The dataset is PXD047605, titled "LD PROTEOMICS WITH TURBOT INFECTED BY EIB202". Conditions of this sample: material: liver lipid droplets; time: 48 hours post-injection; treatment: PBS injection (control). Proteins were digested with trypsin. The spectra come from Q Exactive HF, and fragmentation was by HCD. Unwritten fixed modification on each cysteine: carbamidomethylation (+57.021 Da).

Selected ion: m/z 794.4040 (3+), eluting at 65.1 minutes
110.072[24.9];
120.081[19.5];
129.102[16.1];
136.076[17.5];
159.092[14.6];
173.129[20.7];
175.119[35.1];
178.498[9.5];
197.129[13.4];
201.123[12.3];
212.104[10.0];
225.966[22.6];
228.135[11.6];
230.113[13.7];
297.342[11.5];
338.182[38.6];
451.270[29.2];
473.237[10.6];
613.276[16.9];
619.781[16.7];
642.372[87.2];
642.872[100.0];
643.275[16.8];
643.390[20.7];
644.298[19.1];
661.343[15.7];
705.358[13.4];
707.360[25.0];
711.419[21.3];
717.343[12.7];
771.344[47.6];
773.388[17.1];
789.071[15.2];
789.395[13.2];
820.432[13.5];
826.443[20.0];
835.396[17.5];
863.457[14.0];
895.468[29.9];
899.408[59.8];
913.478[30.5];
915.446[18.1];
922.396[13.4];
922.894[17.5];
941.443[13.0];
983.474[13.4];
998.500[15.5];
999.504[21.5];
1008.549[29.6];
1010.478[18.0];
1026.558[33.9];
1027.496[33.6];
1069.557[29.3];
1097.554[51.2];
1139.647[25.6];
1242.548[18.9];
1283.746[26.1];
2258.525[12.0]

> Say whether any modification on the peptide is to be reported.
Yes. Reportable: oxidation on M17.

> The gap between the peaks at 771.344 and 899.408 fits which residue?
A gap of 128.064 fits glutamine (Q), residue mass 128.059.

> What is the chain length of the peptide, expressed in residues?
Residue count: 20.

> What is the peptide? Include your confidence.
SIHLFIDSLLNTQQQSM[Oxidation]AYR [confident, 99%]

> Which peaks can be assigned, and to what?
175.12: y1; 771.34: y6; 899.41: y7; 1242.55: y10; 201.12: b2; 338.18: b3; 451.27: b4; 711.42: b6; 826.44: b7; 913.48: b8; 1026.56: b9; 1139.65: b10; 613.28: y10-NH3^2+; 895.47: b8-H2O; 1008.55: b9-H2O; 173.13: a2; 212.10: TQ-H2O internal; 228.14: LN internal; 230.11: TQ internal; 110.07: immonium H; 120.08: immonium F; 136.08: immonium Y

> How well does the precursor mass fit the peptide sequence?
Expected m/z 794.4021; deviation +2.4 ppm.

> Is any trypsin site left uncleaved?
No missed cleavages.

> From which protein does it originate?
Lipoprotein lipase (SMAX5B_022570, A0A2U9C5Z3), residues 1091 to 1110; it is shared, with other genes numbering 3.

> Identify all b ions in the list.
b2, b3, b4, b6, b7, b8, b9 and b10.